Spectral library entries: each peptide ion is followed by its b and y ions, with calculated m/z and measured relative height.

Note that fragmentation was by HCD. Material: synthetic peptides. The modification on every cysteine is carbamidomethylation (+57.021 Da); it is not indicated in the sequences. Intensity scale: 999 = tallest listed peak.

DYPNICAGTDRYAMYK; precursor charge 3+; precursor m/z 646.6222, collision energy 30
BEGIN PEAKS
147.113 182 y1
279.098 81 b2
310.176 131 y2
416.213 20 y6(2+)
441.217 40 y3
552.761 40 y9(2+)
588.279 101 y10(2+)
668.295 323 y11(2+)
724.837 353 y12(2+)
781.858 394 y13(2+)
830.385 999 y14(2+)
946.445 10 y7
1047.493 10 y8
1104.514 71 y9
1175.551 61 y10
1335.582 81 y11
END PEAKS

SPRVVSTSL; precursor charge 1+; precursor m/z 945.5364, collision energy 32
BEGIN PEAKS
185.092 216 b2
341.193 999 b3
440.262 378 b4
539.330 270 b5
626.362 270 b6
727.410 432 b7
761.452 891 y7
814.442 864 b8
858.504 459 y8
END PEAKS

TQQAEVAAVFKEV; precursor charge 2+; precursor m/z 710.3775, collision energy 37
BEGIN PEAKS
118.086 40 y1
230.114 999 b2
358.172 250 b3
375.224 460 y3
429.209 130 b4
496.277 170 y9(2+)
522.292 260 y4
558.252 60 b5
621.361 80 y5
657.320 30 b6
692.398 80 y6
728.357 20 b7
763.435 110 y7
799.394 50 b8
862.503 60 y8
991.546 60 y9
1062.583 60 y10
1173.626 30 b11
1190.642 50 y11
END PEAKS

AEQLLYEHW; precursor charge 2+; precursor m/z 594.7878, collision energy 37
BEGIN PEAKS
201.087 440 b2
205.097 110 y1
329.146 420 b3
342.156 999 y2
442.230 70 b4
471.199 210 y3
634.262 330 y4
747.346 220 y5
860.430 110 y6
988.489 20 y7
END PEAKS

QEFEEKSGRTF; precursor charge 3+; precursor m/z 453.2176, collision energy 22
BEGIN PEAKS
258.108 43 b2
348.195 174 y6(2+)
412.717 521 y7(2+)
477.238 565 y8(2+)
480.257 87 y4
550.772 999 y9(2+)
567.289 261 y5
615.293 130 y10(2+)
END PEAKS

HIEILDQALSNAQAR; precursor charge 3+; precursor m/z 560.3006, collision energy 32
BEGIN PEAKS
175.119 60 y1
246.156 50 y2
251.150 110 b2
303.684 70 b5(2+)
361.198 120 b6(2+)
374.215 80 y3
380.193 100 b3
425.227 80 b7(2+)
445.252 150 y4
460.745 90 b8(2+)
493.277 350 b4
559.295 280 y5
606.361 310 b5
646.327 999 y6
653.344 10 b12(2+)
721.388 250 b6
759.411 420 y7
830.448 160 y8
849.446 220 b7
920.484 300 b8
958.506 10 y9
1033.568 10 b9
END PEAKS

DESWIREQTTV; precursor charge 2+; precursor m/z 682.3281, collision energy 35
BEGIN PEAKS
118.086 180 y1
219.134 669 y2
245.077 999 b2
320.182 50 y3
332.109 370 b3
448.240 10 y4
518.188 60 b4
522.741 10 b8(2+)
573.265 10 b9(2+)
631.272 20 b5
733.384 490 y6
787.373 120 b6
846.468 490 y7
916.416 130 b7
1032.547 260 y8
1044.474 230 b8
1119.579 360 y9
1145.522 130 b9
1246.570 20 b10
END PEAKS

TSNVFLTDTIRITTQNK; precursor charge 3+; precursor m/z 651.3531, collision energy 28
BEGIN PEAKS
147.113 30 y1
189.087 90 b2
261.156 50 y2
303.130 120 b3
402.198 90 b4
490.262 20 y4
537.817 40 y9(2+)
549.267 20 b5
595.330 40 y10(2+)
645.854 240 y11(2+)
702.396 350 y12(2+)
775.930 999 y13(2+)
825.465 200 y14(2+)
882.486 270 y15(2+)
926.002 50 y16(2+)
1074.627 10 y9
1290.701 30 y11
END PEAKS

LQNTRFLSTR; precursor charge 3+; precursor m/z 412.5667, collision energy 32
BEGIN PEAKS
175.119 190 y1
242.150 50 b2
276.167 40 y2
363.199 150 y3
390.230 30 y6(2+)
440.754 90 y7(2+)
476.283 90 y4
497.775 919 y8(2+)
561.804 999 y9(2+)
623.351 150 y5
760.410 10 b6
END PEAKS

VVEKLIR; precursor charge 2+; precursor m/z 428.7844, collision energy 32
BEGIN PEAKS
175.119 310 y1
199.144 150 b2
265.195 20 y4(2+)
288.203 130 y2
329.716 30 y5(2+)
379.250 150 y6(2+)
401.287 200 y3
529.382 380 y4
658.425 999 y5
757.493 240 y6
END PEAKS

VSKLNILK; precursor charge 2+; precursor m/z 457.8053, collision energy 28
BEGIN PEAKS
147.113 579 y1
187.108 180 b2
244.166 30 y4(2+)
260.197 210 y2
315.203 40 b3
328.211 30 b6(2+)
364.755 450 y6(2+)
373.281 50 y3
408.271 999 y7(2+)
428.287 80 b4
487.324 150 y4
542.330 70 b5
600.408 579 y5
655.414 280 b6
728.503 549 y6
768.498 150 b7
815.535 849 y7
END PEAKS

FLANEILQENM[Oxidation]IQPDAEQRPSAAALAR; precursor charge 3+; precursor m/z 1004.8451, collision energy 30
BEGIN PEAKS
175.119 80 y1
261.160 250 b2
332.197 80 b3
446.240 60 b4
520.802 110 y10(2+)
575.282 240 b5
585.323 50 y11(2+)
620.841 370 y12(2+)
678.355 50 y13(2+)
688.366 140 b6
726.881 999 y14(2+)
756.436 120 y8
790.911 340 y15(2+)
801.451 50 b7
847.453 210 y16(2+)
920.970 70 y17(2+)
929.509 50 b8
977.992 320 y18(2+)
1040.596 40 y10
1042.513 370 y19(2+)
1058.552 30 b9
1106.542 440 y20(2+)
1163.084 529 y21(2+)
1219.626 180 y22(2+)
1240.676 90 y12
1284.148 70 y23(2+)
1319.630 10 b11
1341.169 40 y24(2+)
1376.688 70 y25(2+)
END PEAKS

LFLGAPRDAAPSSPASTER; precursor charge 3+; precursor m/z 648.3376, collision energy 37
BEGIN PEAKS
175.119 270 y1
261.160 300 b2
304.162 40 y2
330.669 130 y6(2+)
405.209 30 y3
466.228 50 y9(2+)
492.241 110 y4
563.278 140 y5
642.341 30 b13(2+)
660.331 390 y6
721.355 210 y14(2+)
747.363 130 y7
756.874 20 y15(2+)
785.384 649 y16(2+)
834.395 180 y8
841.926 999 y17(2+)
870.483 30 b8
915.461 180 y18(2+)
931.448 300 y9
941.520 40 b9
1002.485 50 y10
1012.557 150 b10
1073.522 90 y11
1188.549 60 y12
1283.674 20 b13
END PEAKS